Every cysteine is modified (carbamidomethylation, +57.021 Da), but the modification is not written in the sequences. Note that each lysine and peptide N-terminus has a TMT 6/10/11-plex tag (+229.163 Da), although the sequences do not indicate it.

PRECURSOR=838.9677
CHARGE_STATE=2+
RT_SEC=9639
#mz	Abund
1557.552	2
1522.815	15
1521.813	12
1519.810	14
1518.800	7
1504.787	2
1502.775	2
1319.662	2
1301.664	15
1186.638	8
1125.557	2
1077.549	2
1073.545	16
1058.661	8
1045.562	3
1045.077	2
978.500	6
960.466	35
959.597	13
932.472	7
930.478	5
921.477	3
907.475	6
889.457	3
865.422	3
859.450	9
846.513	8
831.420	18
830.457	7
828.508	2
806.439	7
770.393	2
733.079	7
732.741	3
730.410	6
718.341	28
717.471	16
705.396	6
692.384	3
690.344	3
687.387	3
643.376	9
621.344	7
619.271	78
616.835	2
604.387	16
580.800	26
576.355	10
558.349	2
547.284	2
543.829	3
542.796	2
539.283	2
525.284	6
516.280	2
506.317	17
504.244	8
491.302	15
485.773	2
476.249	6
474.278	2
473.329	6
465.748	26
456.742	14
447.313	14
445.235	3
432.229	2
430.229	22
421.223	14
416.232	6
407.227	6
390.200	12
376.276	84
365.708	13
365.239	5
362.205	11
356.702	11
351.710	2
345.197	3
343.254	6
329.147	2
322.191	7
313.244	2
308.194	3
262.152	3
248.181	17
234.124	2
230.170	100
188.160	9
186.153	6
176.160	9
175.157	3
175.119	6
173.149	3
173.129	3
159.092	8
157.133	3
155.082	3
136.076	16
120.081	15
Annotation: 376.276 (y1); 491.302 (y2); 604.387 (y3); 717.471 (y4); 846.513 (y5); 959.597 (y6); 1058.661 (y7); 390.200 (b1); 504.244 (b2); 619.271 (b3); 718.341 (b4); 831.420 (b5); 960.466 (b6); 1073.545 (b7); 1186.638 (b8); 1301.664 (b9); 474.278 (y2-NH3); 828.508 (y5-H2O); 362.205 (a1); 476.249 (a2); 690.344 (a4); 932.472 (a6); 830.457 (parent-NH3²⁺); 329.147 (internal NDV); 230.170 (whole tag)
Proposed peptide: CNDVLELLDK (confidence 0.99)
Monoisotopic mass: 1675.9221 Da
Precursor mass error: -0.7 ppm
Share of listed intensity explained: 51%
Bond coverage: 9 of 9
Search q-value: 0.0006
From protein: 14-3-3 protein beta/alpha (YWHAB, P31946)
Location: 96-105
Organism: Homo sapiens
Specificity: one end was not made by the enzyme

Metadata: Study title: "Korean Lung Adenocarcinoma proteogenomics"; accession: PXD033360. The specimen is from Homo sapiens. Conditions of this sample: material: lung tissue; clinical group: never-smoker lung adenocarcinoma without EGFR or ALK alteration; extract: tryptic peptides, high-pH reversed-phase fraction, global proteome; fraction: 10. Protein digestion was performed with trypsin. How were the spectra acquired? On Q Exactive, using HCD.